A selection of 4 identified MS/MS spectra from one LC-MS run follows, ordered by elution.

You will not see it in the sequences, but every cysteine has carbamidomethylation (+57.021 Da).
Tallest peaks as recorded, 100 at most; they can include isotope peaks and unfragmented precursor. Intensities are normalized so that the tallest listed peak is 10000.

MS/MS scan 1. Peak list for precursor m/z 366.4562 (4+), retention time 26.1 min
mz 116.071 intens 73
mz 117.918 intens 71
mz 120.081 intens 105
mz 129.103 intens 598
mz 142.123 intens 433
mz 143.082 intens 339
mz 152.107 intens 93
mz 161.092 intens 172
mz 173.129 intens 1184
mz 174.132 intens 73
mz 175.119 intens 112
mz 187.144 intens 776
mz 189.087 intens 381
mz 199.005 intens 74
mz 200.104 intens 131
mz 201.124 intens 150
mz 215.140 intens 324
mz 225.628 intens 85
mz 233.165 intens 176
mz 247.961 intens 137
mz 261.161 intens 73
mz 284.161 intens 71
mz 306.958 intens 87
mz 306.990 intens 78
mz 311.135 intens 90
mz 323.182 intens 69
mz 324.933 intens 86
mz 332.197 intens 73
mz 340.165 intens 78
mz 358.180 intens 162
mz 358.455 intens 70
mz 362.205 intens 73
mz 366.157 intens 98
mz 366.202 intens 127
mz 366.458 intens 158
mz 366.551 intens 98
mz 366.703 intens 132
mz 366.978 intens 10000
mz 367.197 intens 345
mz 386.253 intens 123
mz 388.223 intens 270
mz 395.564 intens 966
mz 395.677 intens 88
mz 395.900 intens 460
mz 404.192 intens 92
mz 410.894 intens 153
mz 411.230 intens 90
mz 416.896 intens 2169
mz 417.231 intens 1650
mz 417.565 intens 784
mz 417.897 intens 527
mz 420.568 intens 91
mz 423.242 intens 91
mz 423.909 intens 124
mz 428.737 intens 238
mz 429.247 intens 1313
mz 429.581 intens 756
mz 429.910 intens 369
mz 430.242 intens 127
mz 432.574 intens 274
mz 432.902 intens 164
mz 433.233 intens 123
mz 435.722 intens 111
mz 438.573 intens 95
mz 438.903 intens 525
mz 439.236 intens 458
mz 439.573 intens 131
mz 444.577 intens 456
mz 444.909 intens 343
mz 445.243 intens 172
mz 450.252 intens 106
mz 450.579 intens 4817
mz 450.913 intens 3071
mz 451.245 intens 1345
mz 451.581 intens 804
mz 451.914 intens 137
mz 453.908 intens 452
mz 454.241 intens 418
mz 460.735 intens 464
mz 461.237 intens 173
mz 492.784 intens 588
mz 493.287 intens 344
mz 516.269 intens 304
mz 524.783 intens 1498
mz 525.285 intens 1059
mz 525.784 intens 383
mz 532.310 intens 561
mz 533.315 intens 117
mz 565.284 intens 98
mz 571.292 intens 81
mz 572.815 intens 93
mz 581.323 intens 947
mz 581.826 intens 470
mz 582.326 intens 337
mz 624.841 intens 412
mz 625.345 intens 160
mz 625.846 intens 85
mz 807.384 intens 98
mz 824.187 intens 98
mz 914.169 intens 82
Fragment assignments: 175.119 [y1 +R]; 450.252 [y3 +KM(+15.99)]; 225.628 [y3^2]; 340.165 [y5^2 +ND]; 807.384 [y6 +Q]; 404.192 [y6^2]; 460.735 [y7^2 +I]; 524.783 [y8^2 +K]; 581.323 [y9^2 +I]; 624.841 [y10^2 +S]; 416.896 [y10^3]; 450.579 [y11^3 +T]; 215.140 [b2 +LT]; 386.253 [y3-CH4SO]; 395.677 [y6-NH3^2]; 428.737 [y7-CH4SO^2]; 492.784 [y8-CH4SO^2]; 516.269 [y8-NH3^2]; 572.815 [y9-NH3^2]; 284.161 [b3-H2O]; 187.144 [a2]; 366.458 [prec^4]; 161.092 [TS-CO internal]; 173.129 [SI-CO internal]; 189.087 [TS internal]; 201.124 [SI internal]; 174.132 [SI-CO internal iso1]; 417.231 [y10^3 iso1]; 417.565 [y10^3 iso2]; 417.897 [y10^3 iso3]; 450.913 [y11^3 iso1]; 451.245 [y11^3 iso2]; 451.581 [y11^3 iso3]; 461.237 [y7^2 iso1]; 493.287 [y8-CH4SO^2 iso1]; 525.285 [y8^2 iso1]; 525.784 [y8^2 iso2]; 581.826 [y9^2 iso1]; 582.326 [y9^2 iso2]; 625.345 [y10^2 iso1]; 625.846 [y10^2 iso2]
Best candidate: LTSIKIQNDKM(+15.99)R (0.99)

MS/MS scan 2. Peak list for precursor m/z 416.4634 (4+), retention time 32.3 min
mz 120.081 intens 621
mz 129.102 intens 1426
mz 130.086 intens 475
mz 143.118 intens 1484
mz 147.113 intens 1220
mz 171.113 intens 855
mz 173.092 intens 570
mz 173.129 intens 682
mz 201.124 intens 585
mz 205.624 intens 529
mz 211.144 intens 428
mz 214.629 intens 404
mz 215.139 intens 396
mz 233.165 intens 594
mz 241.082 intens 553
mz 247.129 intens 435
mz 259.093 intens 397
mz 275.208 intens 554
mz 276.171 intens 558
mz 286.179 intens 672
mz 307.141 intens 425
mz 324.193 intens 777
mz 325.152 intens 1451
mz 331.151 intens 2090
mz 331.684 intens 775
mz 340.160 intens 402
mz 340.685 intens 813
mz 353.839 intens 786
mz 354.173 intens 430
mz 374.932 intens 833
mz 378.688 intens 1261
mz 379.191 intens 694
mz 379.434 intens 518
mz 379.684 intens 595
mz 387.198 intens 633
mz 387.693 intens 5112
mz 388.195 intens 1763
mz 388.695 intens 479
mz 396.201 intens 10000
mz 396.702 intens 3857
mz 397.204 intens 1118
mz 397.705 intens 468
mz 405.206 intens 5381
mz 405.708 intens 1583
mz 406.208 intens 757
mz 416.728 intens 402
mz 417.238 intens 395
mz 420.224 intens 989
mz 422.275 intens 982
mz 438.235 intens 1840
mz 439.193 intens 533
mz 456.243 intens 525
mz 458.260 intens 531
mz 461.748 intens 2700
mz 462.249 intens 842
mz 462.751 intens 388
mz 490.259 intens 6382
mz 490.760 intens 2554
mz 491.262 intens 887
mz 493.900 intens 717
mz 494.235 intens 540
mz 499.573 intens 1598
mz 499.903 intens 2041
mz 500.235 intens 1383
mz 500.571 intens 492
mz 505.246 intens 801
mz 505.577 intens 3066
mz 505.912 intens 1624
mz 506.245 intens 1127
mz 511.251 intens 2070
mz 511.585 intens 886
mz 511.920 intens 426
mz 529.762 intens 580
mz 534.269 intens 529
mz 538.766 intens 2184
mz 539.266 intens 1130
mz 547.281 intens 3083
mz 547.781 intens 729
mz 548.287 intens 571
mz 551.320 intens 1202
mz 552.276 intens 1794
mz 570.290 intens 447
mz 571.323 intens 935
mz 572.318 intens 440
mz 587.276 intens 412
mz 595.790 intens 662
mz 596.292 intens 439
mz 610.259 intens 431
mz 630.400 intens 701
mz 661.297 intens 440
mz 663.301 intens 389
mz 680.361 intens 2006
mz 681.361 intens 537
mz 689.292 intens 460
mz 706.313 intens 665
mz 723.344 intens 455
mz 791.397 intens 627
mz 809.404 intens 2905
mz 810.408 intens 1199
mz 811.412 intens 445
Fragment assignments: 147.113 [y1 +K]; 275.208 [y2 +K]; 422.275 [y3 +F]; 551.320 [y4 +E]; 680.361 [y5 +E]; 340.685 [y5^2]; 809.404 [y6 +E]; 405.206 [y6^2]; 461.748 [y7^2 +L]; 490.259 [y8^2 +G]; 547.281 [y9^2 +N]; 388.195 [y14^4]; 211.144 [b2 +IP]; 456.243 [b5 +GTS]; 570.290 [b6 +N]; 129.102 [y1-H2O]; 130.086 [y1-NH3]; 791.397 [y6-H2O]; 396.201 [y6-H2O^2]; 538.766 [y9-NH3^2]; 595.790 [y10-NH3^2]; 438.235 [b5-H2O]; 552.276 [b6-H2O]; 723.344 [b8-H2O]; 143.118 [GL-CO internal]; 171.113 [GL internal]; 241.082 [EE-H2O internal]; 259.093 [EE internal]; 276.171 [FK internal]; 120.081 [F immonium]; 396.702 [y6-H2O^2 iso1]; 397.204 [y6-H2O^2 iso2]; 397.705 [y6-H2O^2 iso3]; 405.708 [y6^2 iso1]; 406.208 [y6^2 iso2]; 462.249 [y7^2 iso1]; 462.751 [y7^2 iso2]; 490.760 [y8^2 iso1]; 491.262 [y8^2 iso2]; 539.266 [y9-NH3^2 iso1]; 547.781 [y9^2 iso1]; 548.287 [y9^2 iso2]; 596.292 [y10-NH3^2 iso1]; 681.361 [y5 iso1]; 810.408 [y6 iso1]; 811.412 [y6 iso2]
Best candidate: IPGTSNNGLEEEFKK (0.99)

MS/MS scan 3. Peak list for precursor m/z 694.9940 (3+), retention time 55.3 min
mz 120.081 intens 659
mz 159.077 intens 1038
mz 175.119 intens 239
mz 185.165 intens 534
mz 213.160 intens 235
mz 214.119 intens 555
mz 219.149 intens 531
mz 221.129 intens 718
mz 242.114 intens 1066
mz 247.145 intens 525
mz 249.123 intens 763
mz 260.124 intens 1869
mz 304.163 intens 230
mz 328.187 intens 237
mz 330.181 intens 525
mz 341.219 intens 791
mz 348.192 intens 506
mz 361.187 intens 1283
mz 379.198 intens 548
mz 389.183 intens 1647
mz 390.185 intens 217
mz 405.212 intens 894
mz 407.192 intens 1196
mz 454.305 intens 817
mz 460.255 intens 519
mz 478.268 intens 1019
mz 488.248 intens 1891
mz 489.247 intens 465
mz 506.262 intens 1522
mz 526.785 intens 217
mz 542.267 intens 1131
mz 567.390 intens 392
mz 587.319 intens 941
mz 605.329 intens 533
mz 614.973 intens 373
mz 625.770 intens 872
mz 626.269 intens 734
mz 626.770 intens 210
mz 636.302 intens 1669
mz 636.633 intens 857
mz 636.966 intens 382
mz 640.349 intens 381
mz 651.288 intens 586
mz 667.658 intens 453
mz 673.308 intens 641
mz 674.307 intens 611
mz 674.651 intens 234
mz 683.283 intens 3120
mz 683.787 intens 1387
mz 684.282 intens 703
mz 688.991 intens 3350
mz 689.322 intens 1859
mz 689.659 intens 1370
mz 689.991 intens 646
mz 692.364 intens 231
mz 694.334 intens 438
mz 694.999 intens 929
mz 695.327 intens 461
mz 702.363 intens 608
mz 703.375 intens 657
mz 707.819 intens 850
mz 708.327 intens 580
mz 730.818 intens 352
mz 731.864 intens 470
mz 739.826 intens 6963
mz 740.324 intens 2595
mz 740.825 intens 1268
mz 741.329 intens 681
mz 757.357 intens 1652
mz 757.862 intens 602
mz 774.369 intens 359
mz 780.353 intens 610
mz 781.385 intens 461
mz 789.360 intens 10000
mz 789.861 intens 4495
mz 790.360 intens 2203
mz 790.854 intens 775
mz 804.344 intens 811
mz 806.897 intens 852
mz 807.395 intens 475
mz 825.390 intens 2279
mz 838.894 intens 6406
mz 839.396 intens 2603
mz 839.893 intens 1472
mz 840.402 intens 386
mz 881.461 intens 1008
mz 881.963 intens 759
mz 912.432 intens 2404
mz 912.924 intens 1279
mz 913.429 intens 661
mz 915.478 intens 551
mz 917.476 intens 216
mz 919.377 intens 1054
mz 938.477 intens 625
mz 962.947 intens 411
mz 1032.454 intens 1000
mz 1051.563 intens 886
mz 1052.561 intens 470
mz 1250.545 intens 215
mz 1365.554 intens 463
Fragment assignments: 175.119 [y1 +R]; 304.163 [y2 +E]; 405.212 [y3 +T]; 542.267 [y4 +H]; 673.308 [y5 +M]; 804.344 [y6 +M]; 919.377 [y7 +D]; 1032.454 [y8 +L]; 1250.545 [y10 +AM(+15.99)]; 625.770 [y10^2]; 1365.554 [y11 +D]; 683.283 [y11^2]; 739.826 [y12^2 +I]; 789.360 [y13^2 +V]; 838.894 [y14^2 +V]; 912.432 [y15^2 +F]; 962.947 [y16^2 +T]; 159.077 [b2 +TG]; 260.124 [b3 +T]; 407.192 [b4 +F]; 506.262 [b5 +V]; 605.329 [b6 +V]; 651.288 [y11-CH4SO^2]; 730.818 [y12-H2O^2]; 757.357 [y13-CH4SO^2]; 780.353 [y13-H2O^2]; 806.897 [y14-CH4SO^2]; 242.114 [b3-H2O]; 389.183 [b4-H2O]; 488.248 [b5-H2O]; 587.319 [b6-H2O]; 379.198 [a4]; 478.268 [a5]; 688.991 [prec-H2O^3]; 185.165 [VI-CO internal]; 213.160 [VI internal]; 219.149 [FV-CO internal]; 221.129 [TF-CO internal]; 247.145 [FV internal]; 249.123 [TF internal]; 328.187 [VID internal]; 330.181 [TFV-H2O internal]; 348.192 [TFV internal]; 120.081 [F immonium]; 390.185 [b4-H2O iso1]; 489.247 [b5-H2O iso1]; 626.269 [y10^2 iso1]; 626.770 [y10^2 iso2]; 683.787 [y11^2 iso1]; 684.282 [y11^2 iso2]; 689.322 [prec-H2O^3 iso1]; 689.659 [prec-H2O^3 iso2]; 689.991 [prec-H2O^3 iso3]; 740.324 [y12^2 iso1]; 740.825 [y12^2 iso2]; 741.329 [y12^2 iso3]; 757.862 [y13-CH4SO^2 iso1]; 789.861 [y13^2 iso1]; 790.360 [y13^2 iso2]; 807.395 [y14-CH4SO^2 iso1]; 839.396 [y14^2 iso1]; 839.893 [y14^2 iso2]; 840.402 [y14^2 iso3]
Best candidate: TGTFVVIDAM(+15.99)LDMMHTER (0.99)

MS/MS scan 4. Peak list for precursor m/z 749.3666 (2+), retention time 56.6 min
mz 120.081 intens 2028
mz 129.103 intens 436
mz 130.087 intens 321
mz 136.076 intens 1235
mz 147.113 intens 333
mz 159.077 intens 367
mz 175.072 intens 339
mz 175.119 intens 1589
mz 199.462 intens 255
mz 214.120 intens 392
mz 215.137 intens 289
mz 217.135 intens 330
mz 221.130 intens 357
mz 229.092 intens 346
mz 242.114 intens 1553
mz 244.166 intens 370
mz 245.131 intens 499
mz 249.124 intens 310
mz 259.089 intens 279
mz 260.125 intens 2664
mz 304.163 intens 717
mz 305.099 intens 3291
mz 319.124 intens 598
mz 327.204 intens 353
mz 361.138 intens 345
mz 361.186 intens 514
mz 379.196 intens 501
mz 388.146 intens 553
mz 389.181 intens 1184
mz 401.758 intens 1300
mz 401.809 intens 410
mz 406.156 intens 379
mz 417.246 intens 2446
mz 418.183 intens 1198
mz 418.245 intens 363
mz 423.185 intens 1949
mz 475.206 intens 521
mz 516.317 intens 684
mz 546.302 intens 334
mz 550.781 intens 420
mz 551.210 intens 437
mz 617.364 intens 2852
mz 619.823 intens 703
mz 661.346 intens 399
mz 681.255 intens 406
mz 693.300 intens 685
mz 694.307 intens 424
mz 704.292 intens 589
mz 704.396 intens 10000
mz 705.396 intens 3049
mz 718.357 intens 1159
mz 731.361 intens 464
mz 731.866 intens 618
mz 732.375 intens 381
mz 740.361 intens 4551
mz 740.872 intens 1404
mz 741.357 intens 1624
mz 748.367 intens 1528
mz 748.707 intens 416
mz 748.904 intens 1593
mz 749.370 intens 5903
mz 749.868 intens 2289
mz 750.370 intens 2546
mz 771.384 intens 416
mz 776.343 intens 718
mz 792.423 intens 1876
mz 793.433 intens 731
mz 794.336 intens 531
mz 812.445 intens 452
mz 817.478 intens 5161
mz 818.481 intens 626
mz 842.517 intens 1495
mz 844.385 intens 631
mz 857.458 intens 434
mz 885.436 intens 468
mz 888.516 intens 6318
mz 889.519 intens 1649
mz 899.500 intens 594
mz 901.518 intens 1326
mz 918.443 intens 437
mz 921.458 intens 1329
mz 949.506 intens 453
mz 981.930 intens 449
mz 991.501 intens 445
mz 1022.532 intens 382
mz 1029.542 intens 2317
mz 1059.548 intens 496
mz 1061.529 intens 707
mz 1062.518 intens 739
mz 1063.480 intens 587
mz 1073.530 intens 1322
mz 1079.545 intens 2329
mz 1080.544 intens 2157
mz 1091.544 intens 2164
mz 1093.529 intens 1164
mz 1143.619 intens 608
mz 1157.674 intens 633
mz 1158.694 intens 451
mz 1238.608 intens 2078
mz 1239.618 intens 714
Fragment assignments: 175.119 [y1 +R]; 304.163 [y2 +E]; 417.246 [y3 +L]; 516.317 [y4 +V]; 617.364 [y5 +T]; 704.396 [y6 +S]; 817.478 [y7 +L]; 888.516 [y8 +A]; 776.343 [b7-H2O]; 1063.480 [b10-H2O]; 740.361 [prec-H2O^2]; 749.370 [prec^2]; 159.077 [GT internal]; 221.130 [TF-CO internal]; 249.124 [TF internal]; 120.081 [F immonium]; 705.396 [y6 iso1]; 749.868 [prec^2 iso1]; 750.370 [prec^2 iso2]; 818.481 [y7 iso1]; 889.519 [y8 iso1]
Best candidate: (+43.01)-TGTFCALSTVLER (0.90)

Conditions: In terms of species, the sample is from Homo sapiens. The proteins were cleaved with trypsin. Method used for fragmentation: HCD.